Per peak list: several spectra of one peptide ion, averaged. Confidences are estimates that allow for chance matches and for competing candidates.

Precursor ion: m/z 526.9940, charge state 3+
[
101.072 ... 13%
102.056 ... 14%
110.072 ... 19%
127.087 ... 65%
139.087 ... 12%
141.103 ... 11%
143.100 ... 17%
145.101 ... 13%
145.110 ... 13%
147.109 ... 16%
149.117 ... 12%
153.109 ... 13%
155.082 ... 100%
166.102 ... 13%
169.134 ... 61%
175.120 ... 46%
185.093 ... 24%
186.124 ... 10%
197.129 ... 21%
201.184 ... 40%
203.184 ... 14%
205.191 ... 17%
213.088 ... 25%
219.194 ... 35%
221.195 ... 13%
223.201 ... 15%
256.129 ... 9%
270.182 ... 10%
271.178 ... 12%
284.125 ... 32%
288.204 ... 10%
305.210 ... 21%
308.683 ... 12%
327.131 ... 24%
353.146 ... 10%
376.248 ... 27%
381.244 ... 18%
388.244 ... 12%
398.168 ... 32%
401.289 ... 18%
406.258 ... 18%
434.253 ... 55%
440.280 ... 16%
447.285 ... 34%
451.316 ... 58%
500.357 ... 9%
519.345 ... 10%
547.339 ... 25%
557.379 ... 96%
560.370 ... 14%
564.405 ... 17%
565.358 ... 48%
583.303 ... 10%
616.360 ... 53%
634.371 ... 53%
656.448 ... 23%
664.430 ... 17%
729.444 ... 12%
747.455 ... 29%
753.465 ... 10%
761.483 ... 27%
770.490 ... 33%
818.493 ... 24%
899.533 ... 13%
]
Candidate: (itraq8)-EISLAPVNK(itraq8)
ID confidence: 0.99
Modifications: an iTRAQ 8-plex tag on the N-terminus and an iTRAQ 8-plex tag on K9
Formula: C57[13C]14H123N17[15N]2O20
Calculated monoisotopic mass: 1577.9602 Da
Matched intensity: 30%
Order taken from the database: none
Identified fragments: 102.056 -> Imm-E, 305.210 -> whole tag, 381.244 -> y4²⁺, 406.258 -> a1, 434.253 -> b1, 451.316 -> y1, 519.345 -> a2, 547.339 -> b2, 565.358 -> y2, 616.360 -> b3-H2O, 634.371 -> b3, 664.430 -> y3, 729.444 -> b4-H2O, 747.455 -> b4, 761.483 -> y4, 818.493 -> b5

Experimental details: Sample origin: Escherichia coli. The peptide ions were fragmented by HCD.